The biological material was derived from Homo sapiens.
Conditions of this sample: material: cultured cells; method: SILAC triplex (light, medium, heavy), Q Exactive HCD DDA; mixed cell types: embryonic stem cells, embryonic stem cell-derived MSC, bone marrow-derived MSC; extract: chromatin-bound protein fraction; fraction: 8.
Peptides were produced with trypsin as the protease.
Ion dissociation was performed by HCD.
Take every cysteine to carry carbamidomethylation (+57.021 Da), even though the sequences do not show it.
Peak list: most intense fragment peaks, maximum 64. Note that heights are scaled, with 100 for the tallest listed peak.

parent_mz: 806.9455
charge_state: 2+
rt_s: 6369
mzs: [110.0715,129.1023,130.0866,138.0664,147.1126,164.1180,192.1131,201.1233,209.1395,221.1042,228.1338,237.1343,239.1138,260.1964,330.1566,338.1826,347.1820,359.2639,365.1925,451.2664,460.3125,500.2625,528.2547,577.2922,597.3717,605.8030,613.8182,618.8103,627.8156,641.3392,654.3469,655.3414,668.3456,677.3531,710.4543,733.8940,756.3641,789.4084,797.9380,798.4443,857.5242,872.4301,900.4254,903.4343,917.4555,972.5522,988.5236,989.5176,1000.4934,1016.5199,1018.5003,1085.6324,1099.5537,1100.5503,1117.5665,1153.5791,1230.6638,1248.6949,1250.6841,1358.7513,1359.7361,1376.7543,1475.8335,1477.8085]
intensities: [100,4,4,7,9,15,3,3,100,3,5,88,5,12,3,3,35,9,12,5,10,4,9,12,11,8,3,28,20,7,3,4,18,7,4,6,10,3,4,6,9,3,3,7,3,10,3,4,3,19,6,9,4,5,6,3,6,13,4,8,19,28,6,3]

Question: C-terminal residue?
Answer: Lysine (K).

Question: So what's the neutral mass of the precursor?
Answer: 1611.876 Da, which is the difference m/z − 1.00728 multiplied by 2.

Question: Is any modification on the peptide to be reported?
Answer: No modifications to list.

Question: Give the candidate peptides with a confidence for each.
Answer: HVQYLDFLHTVIK (confident)

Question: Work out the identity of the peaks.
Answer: 110.0715 (immonium H) | 209.1395 (a2) | 237.1343 (b2) | 347.1820 (b3-H2O) | 618.8103 (b10-H2O 2+) | 1376.7543 (y11) | 627.8156 (b10 2+) | 1359.7361 (y11-NH3) | 1016.5199 (b8) | 668.3456 (b11-H2O 2+) | 1248.6949 (y10) | 365.1925 (b3) | 577.2922 (b9 2+) | 260.1964 (y2) | 597.3717 (y5) | 756.3641 (b6) | 972.5522 (y8) | 460.3125 (y4) | 147.1126 (y1) | 857.5242 (y7) | 528.2547 (b4) | 1085.6324 (y9) | 359.2639 (y3) | 1358.7513 (y11-H2O) | 903.4343 (b7) | 641.3392 (b5) | 677.3531 (b11 2+) | 1475.8335 (y12) | 733.8940 (b12 2+) | 798.4443 (precursor-H2O 2+ isotope) | 239.1138 (int HT) | 451.2664 (int LHTV) | 228.1338 (int VQ) | 129.1023 (y1-H2O) | 130.0866 (y1-NH3) | 710.4543 (y6) | 500.2625 (a4) | 797.9380 (precursor-H2O 2+) | 221.1042 (int HT-H2O) | 338.1826 (int HTV) | 988.5236 (a8) | 1153.5791 (b9) | 201.1233 (int TV)

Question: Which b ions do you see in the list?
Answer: b2, b3, b4, b5, b6, b7, b8, b9, b10, b11 and b12.

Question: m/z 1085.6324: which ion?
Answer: Assignment for m/z 1085.6324: y9, i.e. the last 9 residues (LDFLHTVIK), charge 1+.